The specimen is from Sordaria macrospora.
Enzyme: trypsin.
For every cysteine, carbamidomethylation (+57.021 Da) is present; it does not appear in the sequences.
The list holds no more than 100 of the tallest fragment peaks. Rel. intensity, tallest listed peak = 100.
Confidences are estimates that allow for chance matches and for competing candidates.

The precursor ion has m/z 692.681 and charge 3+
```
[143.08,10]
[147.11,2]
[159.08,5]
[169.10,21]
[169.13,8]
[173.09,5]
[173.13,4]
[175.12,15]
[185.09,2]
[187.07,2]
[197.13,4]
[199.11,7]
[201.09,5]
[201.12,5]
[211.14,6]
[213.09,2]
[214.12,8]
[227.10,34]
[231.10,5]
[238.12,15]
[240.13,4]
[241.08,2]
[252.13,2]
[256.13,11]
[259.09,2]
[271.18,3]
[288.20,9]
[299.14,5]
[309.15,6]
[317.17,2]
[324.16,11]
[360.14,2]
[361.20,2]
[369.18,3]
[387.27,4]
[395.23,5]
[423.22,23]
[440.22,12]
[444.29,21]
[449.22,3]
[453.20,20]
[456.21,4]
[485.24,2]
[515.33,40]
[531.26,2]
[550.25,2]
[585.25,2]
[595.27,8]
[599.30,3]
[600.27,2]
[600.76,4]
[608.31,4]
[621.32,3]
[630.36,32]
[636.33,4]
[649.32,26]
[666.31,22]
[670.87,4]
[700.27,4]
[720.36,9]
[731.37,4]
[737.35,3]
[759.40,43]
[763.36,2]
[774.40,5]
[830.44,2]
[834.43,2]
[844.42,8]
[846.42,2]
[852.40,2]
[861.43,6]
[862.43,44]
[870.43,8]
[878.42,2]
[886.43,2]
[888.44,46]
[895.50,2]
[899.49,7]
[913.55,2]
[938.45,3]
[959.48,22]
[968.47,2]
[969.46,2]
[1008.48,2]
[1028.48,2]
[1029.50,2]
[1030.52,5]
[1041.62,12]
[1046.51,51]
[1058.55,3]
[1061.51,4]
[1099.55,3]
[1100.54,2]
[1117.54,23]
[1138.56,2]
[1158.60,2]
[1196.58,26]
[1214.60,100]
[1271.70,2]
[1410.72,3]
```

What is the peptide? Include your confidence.
AAAPEPEPVPASAEEDAGVIR
Assignment confidence: 99%

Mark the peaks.
y12 at 1214.60, y10 at 1046.51, y8 at 888.44, b9 at 862.43, y7 at 759.40, y5 at 515.33, int. PE at 227.10, y6 at 630.36, y12-H2O at 1196.58, int. PEPEPV at 649.32, b12 at 1117.54, int. PEPV at 423.22, b10 at 959.48, b7 at 666.31, int. AP at 169.10, y4 at 444.29, int. PEPE at 453.20, int. PAS-H2O at 238.12, y1 at 175.12, b5 at 440.22, int. PAS at 256.13, int. PEP at 324.16, y2 at 288.20, y8-H2O at 870.43, b9-H2O at 844.42, b3 at 214.12, int. PV-CO at 169.13, int. PE-CO at 199.11, int. EE-CO at 231.10, int. AE at 201.09, b11 at 1030.52, int. AE-CO at 173.09, int. AS at 159.08, int. PV at 197.13, int. PASAE at 456.21, y3 at 387.27, int. AAP at 240.13, y2-NH3 at 271.18, int. AAPE at 369.18, b12-H2O at 1099.55, y14 at 1410.72, y11-NH3 at 1100.54, int. PASAEE at 585.25, a9 at 834.43, int. DA at 187.07, int. EE-H2O at 241.08, int. EE at 259.09, b8 at 763.36, y10-NH3 at 1029.50, int. PEPEP at 550.25

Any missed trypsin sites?
None.

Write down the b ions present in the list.
b3, b5, b7, b8, b9, b10, b11 and b12.

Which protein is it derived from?
Yippee domain-containing protein (SMACR_00114, A0A8S8ZSC5), residues 65 to 85.